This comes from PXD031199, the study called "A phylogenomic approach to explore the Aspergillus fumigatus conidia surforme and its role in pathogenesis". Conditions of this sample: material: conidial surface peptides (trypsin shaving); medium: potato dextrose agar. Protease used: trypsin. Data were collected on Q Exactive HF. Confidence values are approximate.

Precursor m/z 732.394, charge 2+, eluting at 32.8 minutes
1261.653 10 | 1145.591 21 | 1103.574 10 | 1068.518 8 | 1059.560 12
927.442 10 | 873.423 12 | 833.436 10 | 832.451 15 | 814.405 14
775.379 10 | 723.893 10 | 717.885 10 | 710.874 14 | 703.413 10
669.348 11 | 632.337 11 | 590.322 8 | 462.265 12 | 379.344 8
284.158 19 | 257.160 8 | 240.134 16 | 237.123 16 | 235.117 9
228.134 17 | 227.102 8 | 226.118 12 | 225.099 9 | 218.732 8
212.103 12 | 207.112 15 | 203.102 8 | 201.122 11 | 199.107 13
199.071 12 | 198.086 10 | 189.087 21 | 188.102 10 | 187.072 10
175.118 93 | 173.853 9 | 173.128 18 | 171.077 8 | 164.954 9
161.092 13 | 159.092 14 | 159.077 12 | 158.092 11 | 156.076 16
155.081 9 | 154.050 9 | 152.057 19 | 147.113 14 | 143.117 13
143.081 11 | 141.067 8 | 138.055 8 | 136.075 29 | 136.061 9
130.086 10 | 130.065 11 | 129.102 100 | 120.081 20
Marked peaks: 175.118 -> y1 +R; 462.265 -> y4 +TSV; 590.322 -> y5 +Q; 703.413 -> y6 +I; 832.451 -> y7 +E; 189.087 -> b2 +ST; 632.337 -> b6; 1103.574 -> b10; 158.092 -> y1-NH3; 257.160 -> y2-NH3; 1145.591 -> y10-NH3; 171.077 -> b2-H2O; 284.158 -> b3-H2O; 161.092 -> a2; 723.893 -> parent-NH3++
Proposed peptides:
1) STISSREIQTSVR | 99%
Modifications: none
Matched intensity: 29%
Cleavages seen: 7 of 12
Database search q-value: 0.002